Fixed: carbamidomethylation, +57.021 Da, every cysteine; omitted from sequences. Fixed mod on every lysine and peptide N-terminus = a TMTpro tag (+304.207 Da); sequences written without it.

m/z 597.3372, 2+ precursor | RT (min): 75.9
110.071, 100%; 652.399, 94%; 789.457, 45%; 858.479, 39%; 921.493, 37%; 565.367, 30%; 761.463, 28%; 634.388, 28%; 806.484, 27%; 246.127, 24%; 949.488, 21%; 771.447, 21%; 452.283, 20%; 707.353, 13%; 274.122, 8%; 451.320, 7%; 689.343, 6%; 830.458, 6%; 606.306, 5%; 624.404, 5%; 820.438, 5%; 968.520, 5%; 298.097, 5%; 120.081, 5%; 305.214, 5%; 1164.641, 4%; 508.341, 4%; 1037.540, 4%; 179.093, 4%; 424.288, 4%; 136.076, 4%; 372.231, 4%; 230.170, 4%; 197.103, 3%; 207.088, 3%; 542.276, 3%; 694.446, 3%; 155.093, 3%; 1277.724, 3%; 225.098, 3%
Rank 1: FLSHCLL
Estimated confidence: 0.95
Chemical formula: C49[13C]7H89N11[15N]2O13S | Calculated mass: 1192.6599 Da | Share of listed intensity explained: 77% | Observed mass: 1192.660 Da
Explained peaks: 110.071 immonium H, 652.399 b3, 789.457 b4, 921.493 a5, 565.367 b2, 761.463 a4, 634.388 b3-18, 246.127 internal-CL-28, 949.488 b5, 771.447 b4-18, 452.283 b1, 274.122 internal-CL, 624.404 a3, 298.097 internal-HC, 120.081 immonium F, 305.214 cleaved tag, 424.288 a1, 197.103 internal-SH-28, 207.088 internal-SH-18, 542.276 y4, 225.098 internal-SH

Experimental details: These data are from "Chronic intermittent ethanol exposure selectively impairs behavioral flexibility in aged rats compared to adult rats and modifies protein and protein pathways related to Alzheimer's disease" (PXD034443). Sample organism: Rattus norvegicus. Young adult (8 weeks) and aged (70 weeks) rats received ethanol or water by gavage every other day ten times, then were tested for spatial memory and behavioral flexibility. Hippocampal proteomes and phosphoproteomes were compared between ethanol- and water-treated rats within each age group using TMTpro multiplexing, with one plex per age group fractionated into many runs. Recorded for this sample: material: hippocampus; time: young adult (8 weeks old at start); tmt mix: ethanol gavage and water gavage rats; fraction: 15. Cleavage enzyme: trypsin. Acquisition was done on Q Exactive HF.